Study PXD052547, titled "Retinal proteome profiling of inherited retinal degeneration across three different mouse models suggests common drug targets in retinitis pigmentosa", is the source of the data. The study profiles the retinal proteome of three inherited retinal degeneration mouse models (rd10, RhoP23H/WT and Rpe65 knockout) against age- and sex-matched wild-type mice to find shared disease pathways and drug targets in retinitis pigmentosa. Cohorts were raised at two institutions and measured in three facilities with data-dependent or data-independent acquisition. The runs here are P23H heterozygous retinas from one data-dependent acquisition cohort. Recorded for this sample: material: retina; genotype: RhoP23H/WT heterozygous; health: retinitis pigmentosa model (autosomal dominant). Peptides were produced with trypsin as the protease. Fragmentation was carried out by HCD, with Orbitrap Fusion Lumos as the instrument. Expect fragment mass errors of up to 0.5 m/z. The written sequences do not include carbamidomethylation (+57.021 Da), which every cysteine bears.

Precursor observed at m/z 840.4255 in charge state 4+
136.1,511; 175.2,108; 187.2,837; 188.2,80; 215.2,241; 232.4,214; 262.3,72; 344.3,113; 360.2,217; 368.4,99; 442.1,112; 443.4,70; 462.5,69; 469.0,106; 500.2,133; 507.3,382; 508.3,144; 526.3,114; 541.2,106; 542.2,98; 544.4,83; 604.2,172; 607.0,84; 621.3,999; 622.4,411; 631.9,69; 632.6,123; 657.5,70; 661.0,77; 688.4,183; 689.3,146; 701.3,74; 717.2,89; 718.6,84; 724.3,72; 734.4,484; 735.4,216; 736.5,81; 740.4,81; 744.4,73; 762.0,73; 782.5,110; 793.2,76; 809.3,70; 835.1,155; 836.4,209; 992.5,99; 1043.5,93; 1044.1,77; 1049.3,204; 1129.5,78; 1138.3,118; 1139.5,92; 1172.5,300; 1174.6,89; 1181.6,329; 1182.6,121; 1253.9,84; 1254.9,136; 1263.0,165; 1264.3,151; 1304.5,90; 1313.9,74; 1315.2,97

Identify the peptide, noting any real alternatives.
TLESLIELHNKPPIWNEDSGSYTLNFQGR (confident)

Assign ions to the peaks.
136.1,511 [imm. Y]; 175.2,108 [y1]; 187.2,837 [a2]; 188.2,80 [unknown]; 215.2,241 [b2]; 232.4,214 [unknown]; 262.3,72 [unknown]; 344.3,113 [b3]; 360.2,217 [y3]; 368.4,99 [unknown]; 442.1,112 [unknown]; 443.4,70 [unknown]; 462.5,69 [unknown]; 469.0,106 [unknown]; 500.2,133 [unknown]; 507.3,382 [y4]; 508.3,144 [y4 iso1]; 526.3,114 [b5-H2O]; 541.2,106 [unknown]; 542.2,98 [unknown]; 544.4,83 [b5]; 604.2,172 [y5-NH3]; 607.0,84 [unknown]; 621.3,999 [y5]; 622.4,411 [y5 iso1]; 631.9,69 [unknown]; 632.6,123 [unknown]; 657.5,70 [b6]; 661.0,77 [unknown]; 688.4,183 [b12++]; 689.3,146 [unknown]; 701.3,74 [unknown]; 717.2,89 [unknown]; 718.6,84 [unknown]; 724.3,72 [unknown]; 734.4,484 [y6]; 735.4,216 [y6 iso1]; 736.5,81 [unknown]; 740.4,81 [unknown]; 744.4,73 [unknown]; 762.0,73 [unknown]; 782.5,110 [unknown]; 793.2,76 [unknown]; 809.3,70 [unknown]; 835.1,155 [unknown]; 836.4,209 [unknown]; 992.5,99 [y17++]; 1043.5,93 [unknown]; 1044.1,77 [unknown]; 1049.3,204 [unknown]; 1129.5,78 [unknown]; 1138.3,118 [unknown]; 1139.5,92 [unknown]; 1172.5,300 [unknown]; 1174.6,89 [unknown]; 1181.6,329 [b21++]; 1182.6,121 [unknown]; 1253.9,84 [unknown]; 1254.9,136 [unknown]; 1263.0,165 [b22++]; 1264.3,151 [unknown]; 1304.5,90 [unknown]; 1313.9,74 [unknown]; 1315.2,97 [unknown]

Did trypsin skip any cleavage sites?
None present.

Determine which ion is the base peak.
Identity of m/z 621.3: y5 - the last 5 residues (NFQGR), charge 1+.

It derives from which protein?
Tubby-related protein 1 (Tulp1, Q9Z273), residues 455 to 483.